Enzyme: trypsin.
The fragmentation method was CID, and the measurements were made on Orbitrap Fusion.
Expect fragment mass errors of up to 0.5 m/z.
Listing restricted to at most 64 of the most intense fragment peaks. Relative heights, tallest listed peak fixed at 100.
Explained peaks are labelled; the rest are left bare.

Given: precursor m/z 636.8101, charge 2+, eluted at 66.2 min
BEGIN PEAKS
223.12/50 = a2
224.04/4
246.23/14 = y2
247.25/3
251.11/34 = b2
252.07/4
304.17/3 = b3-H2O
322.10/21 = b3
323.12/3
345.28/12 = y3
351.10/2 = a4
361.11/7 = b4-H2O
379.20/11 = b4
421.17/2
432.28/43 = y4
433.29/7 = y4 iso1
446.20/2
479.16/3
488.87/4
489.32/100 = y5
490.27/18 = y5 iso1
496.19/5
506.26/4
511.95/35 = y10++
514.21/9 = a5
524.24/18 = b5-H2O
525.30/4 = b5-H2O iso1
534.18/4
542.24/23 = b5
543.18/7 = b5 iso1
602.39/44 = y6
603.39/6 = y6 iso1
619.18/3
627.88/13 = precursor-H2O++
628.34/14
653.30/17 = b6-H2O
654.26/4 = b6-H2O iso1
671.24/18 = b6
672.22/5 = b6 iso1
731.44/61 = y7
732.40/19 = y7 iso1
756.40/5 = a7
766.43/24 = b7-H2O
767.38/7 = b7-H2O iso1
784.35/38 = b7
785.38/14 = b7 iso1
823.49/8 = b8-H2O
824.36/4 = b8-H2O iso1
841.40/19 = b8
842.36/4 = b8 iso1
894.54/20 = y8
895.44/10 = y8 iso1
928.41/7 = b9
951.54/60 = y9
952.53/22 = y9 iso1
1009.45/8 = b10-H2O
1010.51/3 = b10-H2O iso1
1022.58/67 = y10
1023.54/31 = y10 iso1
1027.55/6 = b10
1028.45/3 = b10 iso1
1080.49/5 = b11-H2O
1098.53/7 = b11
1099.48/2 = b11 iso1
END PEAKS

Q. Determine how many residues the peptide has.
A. Number of residues: 12.

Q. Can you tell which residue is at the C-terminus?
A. Arginine (R).

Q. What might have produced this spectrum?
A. SYAGYELGSVAR
P(correct): 0.99

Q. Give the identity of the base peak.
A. The ion y5 accounts for m/z 489.32: the last 5 residues (GSVAR), charge 1+.